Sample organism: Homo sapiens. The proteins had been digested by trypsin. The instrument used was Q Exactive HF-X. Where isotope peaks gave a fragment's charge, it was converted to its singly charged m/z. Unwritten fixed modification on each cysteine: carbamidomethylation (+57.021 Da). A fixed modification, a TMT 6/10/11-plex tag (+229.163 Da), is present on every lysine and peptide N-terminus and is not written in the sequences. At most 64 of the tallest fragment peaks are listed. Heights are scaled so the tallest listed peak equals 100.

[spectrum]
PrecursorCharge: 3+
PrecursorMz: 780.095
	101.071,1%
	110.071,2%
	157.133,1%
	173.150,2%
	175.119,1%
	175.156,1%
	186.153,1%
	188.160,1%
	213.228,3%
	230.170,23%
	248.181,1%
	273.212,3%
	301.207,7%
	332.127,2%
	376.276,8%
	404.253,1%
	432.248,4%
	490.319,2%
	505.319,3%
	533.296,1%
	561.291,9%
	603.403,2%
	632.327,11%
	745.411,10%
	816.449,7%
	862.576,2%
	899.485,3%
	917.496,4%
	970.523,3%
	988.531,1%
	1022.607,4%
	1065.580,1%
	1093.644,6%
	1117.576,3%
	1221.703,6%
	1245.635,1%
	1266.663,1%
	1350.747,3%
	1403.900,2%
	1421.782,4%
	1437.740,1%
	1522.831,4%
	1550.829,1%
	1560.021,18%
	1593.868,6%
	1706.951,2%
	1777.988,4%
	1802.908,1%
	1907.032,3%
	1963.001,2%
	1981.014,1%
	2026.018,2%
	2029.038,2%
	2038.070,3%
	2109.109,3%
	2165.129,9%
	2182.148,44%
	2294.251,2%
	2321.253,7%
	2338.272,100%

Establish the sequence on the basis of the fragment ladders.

The uncharged mass of the precursor at m/z 780.095 (3+) is 2337.263 Da.

y series, C-terminal end first, starting from the mass of water plus a proton (19.018):
y1 376.276: +357.258 = K(+229.16)
y2 505.319: +129.043 = E
y3 862.576: +357.257 = K(+229.16)
y4 1022.607: +160.031 = C(+57.02)
y5 1093.644: +71.037 = A
y6 1221.703: +128.059 = Q
y7 1350.747: +129.044 = E
y8 1421.782: +71.035 = A
y9 1522.831: +101.049 = T
y10 1593.868: +71.037 = A
y11 1706.951: +113.083 = L/I
y12 1777.988: +71.037 = A
y13 1907.032: +129.044 = E
y14 2038.070: +131.038 = M
Interval from the last y ion to the full peptide (MH+): 300.20 = A with the terminal +229.16

b ions, from the N-terminus, starting at a proton (1.007):
b1 301.207: +300.200 = A with the terminal +229.16
b2 432.248: +131.041 = M
b3 561.291: +129.043 = E
b4 632.327: +71.036 = A
b5 745.411: +113.084 = L/I
b6 816.449: +71.038 = A
b7 917.496: +101.047 = T
b8 988.531: +71.035 = A
b9 1117.576: +129.045 = E
b10 1245.635: +128.059 = Q
b? 1963.001: +717.366 = a gap that this step does not resolve
End of the b ladder to MH+ - H2O: 357.26 = K(+229.16)

Peptide: AMEALATAEQACKEK | calculated mass: 2337.264 Da. The masses do not tell L from I, so that choice is not read from the ladders.

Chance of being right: 0.99
Fragment ions: immonium Q (101.071), intact tag (230.170), a(1) (273.212), b(1) (301.207), internal-MEA (332.127), y(1) (376.276), a(2) (404.253), b(2) (432.248), y(2) (505.319), a(3) (533.296), b(3) (561.291), b(4) (632.327), b(5) (745.411), b(6) (816.449), y(3) (862.576), b(7)-H2O (899.485), b(7) (917.496), b(8)-H2O (970.523), b(8) (988.531), y(4) (1022.607), y(5) (1093.644), b(9) (1117.576), y(6) (1221.703), b(10) (1245.635), y(7) (1350.747), y(8) (1421.782), y(9) (1522.831), y(10) (1593.868), y(11) (1706.951), y(12) (1777.988), y(13) (1907.032), b(14) (1963.001), y(14) (2038.070), p (2338.272)